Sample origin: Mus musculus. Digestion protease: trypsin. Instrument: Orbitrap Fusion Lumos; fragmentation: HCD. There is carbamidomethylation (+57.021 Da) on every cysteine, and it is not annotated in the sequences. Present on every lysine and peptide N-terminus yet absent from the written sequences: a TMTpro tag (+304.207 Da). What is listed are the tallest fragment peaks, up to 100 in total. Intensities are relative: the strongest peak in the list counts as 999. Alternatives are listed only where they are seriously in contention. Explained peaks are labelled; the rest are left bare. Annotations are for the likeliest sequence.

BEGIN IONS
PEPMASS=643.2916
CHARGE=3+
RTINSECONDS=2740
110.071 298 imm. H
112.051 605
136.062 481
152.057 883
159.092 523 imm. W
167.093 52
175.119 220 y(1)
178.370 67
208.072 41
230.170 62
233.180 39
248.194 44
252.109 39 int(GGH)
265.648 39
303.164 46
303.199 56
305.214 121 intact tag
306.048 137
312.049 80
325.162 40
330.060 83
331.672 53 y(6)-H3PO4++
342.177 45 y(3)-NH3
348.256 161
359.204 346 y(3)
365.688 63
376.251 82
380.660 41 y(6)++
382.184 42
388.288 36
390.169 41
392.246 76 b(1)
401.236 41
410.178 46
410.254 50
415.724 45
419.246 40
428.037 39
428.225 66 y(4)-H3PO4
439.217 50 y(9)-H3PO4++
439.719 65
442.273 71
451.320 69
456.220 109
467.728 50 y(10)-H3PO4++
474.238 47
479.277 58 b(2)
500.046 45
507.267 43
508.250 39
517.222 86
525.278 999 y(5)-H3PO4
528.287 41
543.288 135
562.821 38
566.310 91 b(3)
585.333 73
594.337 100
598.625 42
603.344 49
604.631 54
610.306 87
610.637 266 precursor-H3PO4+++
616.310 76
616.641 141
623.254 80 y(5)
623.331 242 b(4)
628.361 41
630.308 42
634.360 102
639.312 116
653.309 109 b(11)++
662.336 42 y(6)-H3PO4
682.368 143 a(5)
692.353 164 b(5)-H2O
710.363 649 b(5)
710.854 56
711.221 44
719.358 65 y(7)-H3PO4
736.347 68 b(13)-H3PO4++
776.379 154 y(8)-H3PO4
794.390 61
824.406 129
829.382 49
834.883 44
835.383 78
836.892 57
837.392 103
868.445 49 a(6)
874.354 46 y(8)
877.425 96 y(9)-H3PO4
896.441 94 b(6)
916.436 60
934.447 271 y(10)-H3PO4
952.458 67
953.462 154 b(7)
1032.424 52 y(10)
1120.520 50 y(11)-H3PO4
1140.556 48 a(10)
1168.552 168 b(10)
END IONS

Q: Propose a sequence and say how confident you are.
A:
- SSSGSWGTGGHPS(ph)PSR [0.99]

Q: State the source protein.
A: Transcription factor 4 (Tcf4, Q60722), residues 54 to 69.

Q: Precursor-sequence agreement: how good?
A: Against the calculated m/z of 643.2921, the error is -0.8 ppm.

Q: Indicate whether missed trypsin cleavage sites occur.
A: Zero.

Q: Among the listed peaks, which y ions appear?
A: y1, y3, y5, y6, y8 and y10.